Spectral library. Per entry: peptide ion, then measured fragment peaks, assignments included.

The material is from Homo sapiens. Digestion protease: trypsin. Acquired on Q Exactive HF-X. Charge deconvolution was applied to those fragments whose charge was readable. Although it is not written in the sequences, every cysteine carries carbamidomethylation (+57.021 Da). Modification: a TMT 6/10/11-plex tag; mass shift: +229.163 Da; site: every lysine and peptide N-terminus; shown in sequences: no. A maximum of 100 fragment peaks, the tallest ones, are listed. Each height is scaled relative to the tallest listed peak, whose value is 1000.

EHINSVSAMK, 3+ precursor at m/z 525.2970
mz = 100.0868, y = 14
mz = 104.0527, y = 13, id = immonium M
mz = 110.0711, y = 141, id = immonium H
mz = 112.0867, y = 12
mz = 116.0705, y = 13
mz = 158.0924, y = 28
mz = 159.0763, y = 14, id = internal SA
mz = 159.1127, y = 17, id = internal SV-CO
mz = 173.1495, y = 14
mz = 174.0873, y = 11, id = internal NS-CO
mz = 175.1188, y = 119
mz = 176.1596, y = 14
mz = 184.0715, y = 18, id = internal NS-H2O
mz = 187.1076, y = 11, id = internal SV
mz = 188.1595, y = 11
mz = 202.0821, y = 39, id = internal NS
mz = 210.0251, y = 18
mz = 213.5265, y = 41
mz = 216.1214, y = 10
mz = 228.1342, y = 15, id = internal IN
mz = 230.1699, y = 238, id = tag ion
mz = 234.6419, y = 56
mz = 241.1294, y = 24
mz = 248.1805, y = 32
mz = 248.6394, y = 58, id = b2++
mz = 278.1476, y = 10
mz = 297.1555, y = 13
mz = 301.2429, y = 25
mz = 329.2383, y = 54
mz = 331.2179, y = 38, id = a1+
mz = 359.2124, y = 151, id = b1+
mz = 376.2753, y = 224, id = y1+
mz = 414.3273, y = 13
mz = 432.7413, y = 23
mz = 433.2432, y = 25
mz = 447.3128, y = 20
mz = 468.2764, y = 65, id = a2+
mz = 472.2970, y = 14
mz = 473.3288, y = 127
mz = 484.7903, y = 16
mz = 493.3029, y = 36
mz = 496.2714, y = 538, id = b2+
mz = 507.3156, y = 172, id = y2+
mz = 518.2821, y = 19
mz = 555.3342, y = 52
mz = 559.4327, y = 11
mz = 570.3088, y = 16
mz = 578.3524, y = 111, id = y3+
mz = 581.3605, y = 52, id = a3+
mz = 609.3553, y = 149, id = b3+
mz = 612.3094, y = 14
mz = 628.3774, y = 26
mz = 630.3662, y = 52
mz = 647.3745, y = 13, id = y4-H2O+
mz = 665.3851, y = 327, id = y4+
mz = 678.3779, y = 33
mz = 695.4031, y = 45, id = a4+
mz = 701.4401, y = 58
mz = 705.3882, y = 19, id = b4-H2O+
mz = 709.3617, y = 30
mz = 723.3984, y = 288, id = b4+
mz = 729.4344, y = 33
mz = 748.4284, y = 18
mz = 754.3917, y = 10
mz = 764.4533, y = 12, id = y5+
mz = 765.4557, y = 18
mz = 782.4354, y = 51, id = a5+
mz = 792.4202, y = 256, id = b5-H2O+
mz = 801.5339, y = 11
mz = 810.4303, y = 160, id = b5+
mz = 812.4735, y = 15
mz = 828.4524, y = 87
mz = 831.4649, y = 66
mz = 846.4671, y = 34
mz = 852.4891, y = 10
mz = 873.4888, y = 12
mz = 893.5473, y = 10
mz = 895.5668, y = 12
mz = 959.5739, y = 22
mz = 962.4965, y = 11
mz = 986.5828, y = 1000
mz = 1072.6578, y = 21
mz = 1173.7043, y = 11
mz = 1201.7024, y = 65
mz = 1287.7554, y = 15
mz = 1343.7712, y = 15
mz = 1417.8267, y = 130
mz = 1556.9219, y = 17
mz = 1574.9534, y = 121
mz = 1740.1667, y = 35
Probability: 0.99

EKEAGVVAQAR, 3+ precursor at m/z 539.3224
mz = 101.0708, y = 32, id = immonium Q
mz = 102.0548, y = 35, id = immonium E
mz = 110.0712, y = 109
mz = 112.0867, y = 27, id = immonium R-NH3
mz = 114.0661, y = 12
mz = 115.0865, y = 20
mz = 116.0704, y = 25
mz = 136.0757, y = 23
mz = 143.1178, y = 35
mz = 157.1331, y = 16
mz = 158.0924, y = 60, id = y1-NH3+
mz = 167.0927, y = 12
mz = 171.1126, y = 37
mz = 173.1497, y = 18
mz = 175.1189, y = 184, id = y1+
mz = 185.1285, y = 11
mz = 185.1647, y = 22
mz = 186.1528, y = 15
mz = 187.0711, y = 15
mz = 188.1596, y = 21
mz = 200.1028, y = 18
mz = 213.7102, y = 13
mz = 213.7192, y = 27
mz = 229.1294, y = 39, id = y2-NH3+
mz = 230.1700, y = 182, id = tag ion
mz = 246.1561, y = 22, id = y2+
mz = 284.1971, y = 18
mz = 290.6513, y = 12
mz = 331.2173, y = 17, id = a1+
mz = 340.1609, y = 13
mz = 357.1877, y = 10, id = y3-NH3+
mz = 359.2126, y = 36, id = b1+
mz = 374.2139, y = 22, id = y3+
mz = 376.2754, y = 23
mz = 403.2473, y = 10
mz = 445.2493, y = 20, id = y4+
mz = 458.7786, y = 14, id = b4++
mz = 461.2460, y = 85
mz = 487.2883, y = 34, id = b5++
mz = 497.2825, y = 111
mz = 508.3275, y = 11
mz = 530.8238, y = 12
mz = 544.3194, y = 40, id = y5+
mz = 598.3048, y = 28
mz = 601.3638, y = 22
mz = 630.8918, y = 16
mz = 643.3891, y = 13, id = y6+
mz = 687.3868, y = 10
mz = 688.4745, y = 20, id = a2+
mz = 689.3897, y = 12
mz = 700.4105, y = 46, id = y7+
mz = 712.3492, y = 12
mz = 769.3693, y = 69
mz = 771.4464, y = 52, id = y8+
mz = 789.4862, y = 97
mz = 817.5176, y = 48, id = a3+
mz = 845.5123, y = 73, id = b3+
mz = 888.5565, y = 14
mz = 890.5007, y = 30
mz = 900.4905, y = 12, id = y9+
mz = 901.4937, y = 18
mz = 902.5708, y = 59
mz = 945.6127, y = 17
mz = 955.4329, y = 30
mz = 973.6083, y = 58
mz = 974.5692, y = 47
mz = 1008.4839, y = 13
mz = 1013.6294, y = 99
mz = 1015.5843, y = 13
mz = 1044.6458, y = 109, id = a6+
mz = 1072.6420, y = 297, id = b6+
mz = 1078.5656, y = 19
mz = 1102.6389, y = 12
mz = 1102.6508, y = 210
mz = 1103.6294, y = 13
mz = 1143.7123, y = 14, id = a7+
mz = 1171.5460, y = 12
mz = 1171.7097, y = 196, id = b7+
mz = 1231.6649, y = 11
mz = 1242.7460, y = 105, id = b8+
mz = 1258.7457, y = 102
mz = 1289.6947, y = 11
mz = 1303.7064, y = 159
mz = 1370.8019, y = 41, id = b9+
mz = 1386.7863, y = 47
mz = 1395.8229, y = 46
mz = 1443.8099, y = 88
mz = 1459.8295, y = 829
mz = 1487.8195, y = 15
mz = 1553.9521, y = 104
mz = 1598.9432, y = 28
mz = 1616.9556, y = 1000
mz = 1998.2322, y = 17
Probability: 0.99

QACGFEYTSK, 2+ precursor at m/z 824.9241
mz = 110.0713, y = 17
mz = 112.0506, y = 50
mz = 136.0619, y = 43
mz = 136.0757, y = 24, id = immonium Y
mz = 138.0551, y = 26
mz = 152.0565, y = 12
mz = 173.1497, y = 56
mz = 175.1192, y = 16
mz = 176.1598, y = 28
mz = 186.1529, y = 27
mz = 188.1595, y = 17
mz = 213.3909, y = 257
mz = 229.1673, y = 19
mz = 230.1702, y = 458, id = tag ion
mz = 247.1969, y = 44
mz = 248.1806, y = 17
mz = 249.4628, y = 10
mz = 280.1729, y = 10
mz = 313.2447, y = 12
mz = 316.2189, y = 13
mz = 329.2391, y = 31
mz = 330.2330, y = 95, id = a1+
mz = 344.2125, y = 18
mz = 358.2287, y = 258, id = b1+
mz = 376.2759, y = 110, id = y1+
mz = 401.2712, y = 36, id = a2+
mz = 404.4431, y = 18
mz = 428.3083, y = 11
mz = 429.2660, y = 83, id = b2+
mz = 463.3080, y = 97, id = y2+
mz = 485.2094, y = 10
mz = 494.1707, y = 30, id = internal CGFE
mz = 561.3042, y = 12, id = a3+
mz = 564.3551, y = 86, id = y3+
mz = 589.2961, y = 76, id = b3+
mz = 593.6531, y = 10
mz = 628.9504, y = 11
mz = 646.3195, y = 37, id = b4+
mz = 653.3026, y = 11
mz = 663.9752, y = 12
mz = 727.4208, y = 129, id = y4+
mz = 765.3918, y = 42, id = a5+
mz = 793.3846, y = 60, id = b5+
mz = 821.4181, y = 12
mz = 856.4628, y = 30, id = y5+
mz = 894.4352, y = 21, id = a6+
mz = 922.4286, y = 141, id = b6+
mz = 1003.5282, y = 12, id = y6+
mz = 1057.4943, y = 18, id = a7+
mz = 1060.5532, y = 67, id = y7+
mz = 1078.5542, y = 12
mz = 1085.4957, y = 35, id = b7+
mz = 1124.8530, y = 11
mz = 1186.5414, y = 18, id = b8+
mz = 1204.5549, y = 13
mz = 1220.5787, y = 77, id = y8+
mz = 1291.6180, y = 156, id = y9+
mz = 1419.6802, y = 22
mz = 1473.6899, y = 37
mz = 1491.7134, y = 429
mz = 1557.9585, y = 12
mz = 1631.8196, y = 79
mz = 1648.8422, y = 1000, id = parent+
Probability: 0.99

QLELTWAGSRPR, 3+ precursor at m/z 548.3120
mz = 102.0549, y = 77, id = immonium E
mz = 110.0713, y = 497
mz = 112.0868, y = 48, id = immonium R-NH3
mz = 115.0865, y = 28
mz = 120.0807, y = 63
mz = 132.0808, y = 29
mz = 136.0758, y = 202
mz = 158.0925, y = 34, id = y1-NH3+
mz = 159.0918, y = 509, id = immonium W
mz = 166.0611, y = 32
mz = 169.0972, y = 34
mz = 173.1496, y = 49
mz = 175.1190, y = 243, id = y1+
mz = 176.1595, y = 40
mz = 188.1597, y = 31
mz = 200.1028, y = 28
mz = 201.1001, y = 31
mz = 203.0663, y = 27
mz = 204.1099, y = 24
mz = 209.1033, y = 28
mz = 212.1397, y = 26
mz = 214.4206, y = 54
mz = 215.1394, y = 31
mz = 230.1702, y = 806, id = tag ion
mz = 235.1192, y = 100
mz = 242.1138, y = 26
mz = 243.1340, y = 25
mz = 248.1807, y = 46
mz = 248.6534, y = 106
mz = 249.0982, y = 27
mz = 255.1453, y = 61, id = y2-NH3+
mz = 267.1089, y = 41
mz = 272.1719, y = 123, id = y2+
mz = 288.1340, y = 32
mz = 315.2592, y = 375
mz = 318.0929, y = 29
mz = 329.2290, y = 155
mz = 343.2541, y = 401
mz = 344.2133, y = 105
mz = 358.2322, y = 248, id = b1+
mz = 376.2758, y = 235
mz = 379.2339, y = 38
mz = 414.2079, y = 31
mz = 418.2089, y = 55
mz = 427.7039, y = 27
mz = 429.3019, y = 47
mz = 435.2350, y = 37
mz = 457.2975, y = 214
mz = 466.2500, y = 25
mz = 471.3136, y = 189, id = b2+
mz = 479.2719, y = 27
mz = 487.2618, y = 47
mz = 489.3600, y = 123
mz = 496.2989, y = 129
mz = 498.2782, y = 27, id = y4-NH3+
mz = 533.9712, y = 36
mz = 555.2999, y = 181, id = y5-NH3+
mz = 560.3970, y = 83
mz = 572.3267, y = 118, id = y5+
mz = 572.3604, y = 52, id = a3+
mz = 579.2888, y = 42
mz = 588.2982, y = 248
mz = 593.3518, y = 433
mz = 600.3565, y = 521, id = b3+
mz = 620.3621, y = 97
mz = 626.3368, y = 225, id = y6-NH3+
mz = 643.3632, y = 218, id = y6+
mz = 643.8554, y = 38
mz = 657.4505, y = 196
mz = 659.3155, y = 35
mz = 676.3416, y = 408
mz = 685.4465, y = 40, id = a4+
mz = 689.3463, y = 60
mz = 713.4399, y = 217, id = b4+
mz = 717.3408, y = 361
mz = 736.4020, y = 28
mz = 744.4140, y = 57
mz = 754.5030, y = 1000
mz = 786.4933, y = 27, id = a5+
mz = 787.4205, y = 37
mz = 796.4764, y = 33, id = b5-H2O+
mz = 797.4802, y = 44
mz = 812.4172, y = 103, id = y7-NH3+
mz = 814.4885, y = 204, id = b5+
mz = 822.4192, y = 59
mz = 829.4422, y = 131, id = y7+
mz = 855.4023, y = 86
mz = 887.4685, y = 30
mz = 913.4653, y = 27, id = y8-NH3+
mz = 914.4666, y = 38
mz = 931.4946, y = 25
mz = 937.4478, y = 124
mz = 938.4504, y = 188
mz = 1043.5751, y = 60, id = y9+
mz = 1096.6914, y = 49
mz = 1096.7505, y = 279
mz = 1485.7977, y = 135
mz = 1488.8081, y = 91
mz = 1625.9137, y = 35
mz = 1643.9266, y = 642
Probability: 0.99

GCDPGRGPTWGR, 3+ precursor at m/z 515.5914
mz = 100.1120, y = 42
mz = 101.0711, y = 63
mz = 102.0549, y = 68
mz = 110.0714, y = 186
mz = 112.0870, y = 132, id = immonium R-NH3
mz = 113.0709, y = 32
mz = 115.0867, y = 91
mz = 116.0705, y = 52
mz = 120.0807, y = 37
mz = 133.0431, y = 61, id = immonium C(cam)
mz = 136.0759, y = 285
mz = 141.0659, y = 44
mz = 143.0816, y = 31
mz = 146.0923, y = 24
mz = 155.0815, y = 40
mz = 157.0609, y = 26
mz = 157.1086, y = 35, id = y1-H2O+
mz = 158.0927, y = 129, id = y1-NH3+
mz = 159.0918, y = 91, id = immonium W
mz = 167.0815, y = 26
mz = 169.0608, y = 27
mz = 172.1081, y = 43
mz = 173.0923, y = 23
mz = 173.1499, y = 39
mz = 175.1192, y = 481, id = y1+
mz = 176.1598, y = 28
mz = 183.1130, y = 27
mz = 188.1597, y = 28
mz = 189.0872, y = 29
mz = 201.1233, y = 35
mz = 203.1026, y = 27
mz = 212.1028, y = 35
mz = 213.0871, y = 26
mz = 213.4161, y = 47
mz = 213.4249, y = 135
mz = 215.1141, y = 33, id = y2-NH3+
mz = 230.1704, y = 471, id = tag ion
mz = 231.0981, y = 29
mz = 232.1407, y = 33, id = y2+
mz = 233.6527, y = 43
mz = 240.0979, y = 36
mz = 241.0817, y = 36
mz = 248.1806, y = 243
mz = 287.1951, y = 87, id = b1+
mz = 290.1893, y = 26
mz = 294.1564, y = 29
mz = 311.1823, y = 46, id = internal PGR
mz = 314.1822, y = 25
mz = 331.2086, y = 196
mz = 339.2344, y = 47
mz = 344.2496, y = 63
mz = 344.7126, y = 23
mz = 345.1982, y = 29
mz = 346.2009, y = 34
mz = 367.2298, y = 339
mz = 376.2761, y = 119
mz = 386.7242, y = 37
mz = 400.2307, y = 28
mz = 408.2733, y = 35
mz = 417.2737, y = 45
mz = 418.2201, y = 25, id = y3+
mz = 419.2284, y = 42, id = a2+
mz = 445.2697, y = 88
mz = 447.2224, y = 112, id = b2+
mz = 464.2486, y = 50
mz = 466.2987, y = 112
mz = 473.3293, y = 231
mz = 483.7527, y = 64, id = y9-NH3++
mz = 488.3066, y = 59
mz = 490.2652, y = 178
mz = 492.2625, y = 491, id = y9++
mz = 537.3356, y = 94
mz = 548.2939, y = 23
mz = 562.2499, y = 804, id = b3+
mz = 565.2938, y = 149
mz = 608.3719, y = 25
mz = 616.3195, y = 44, id = y5+
mz = 617.3255, y = 57
mz = 664.3618, y = 34
mz = 665.3658, y = 43
mz = 673.3439, y = 201, id = y6+
mz = 686.8715, y = 22
mz = 694.8778, y = 35
mz = 724.3873, y = 23
mz = 827.4220, y = 62
mz = 829.4379, y = 67, id = y7+
mz = 869.4410, y = 54, id = y8-NH3+
mz = 870.4423, y = 64
mz = 874.4476, y = 224
mz = 967.4929, y = 83
mz = 969.4686, y = 73
mz = 984.5206, y = 1000
mz = 986.4933, y = 142
mz = 1037.5681, y = 128
mz = 1387.6472, y = 33
mz = 1390.7545, y = 137
mz = 1390.8379, y = 39
mz = 1438.7279, y = 70
mz = 1545.8726, y = 863
mz = 1546.9714, y = 68
Probability: 0.99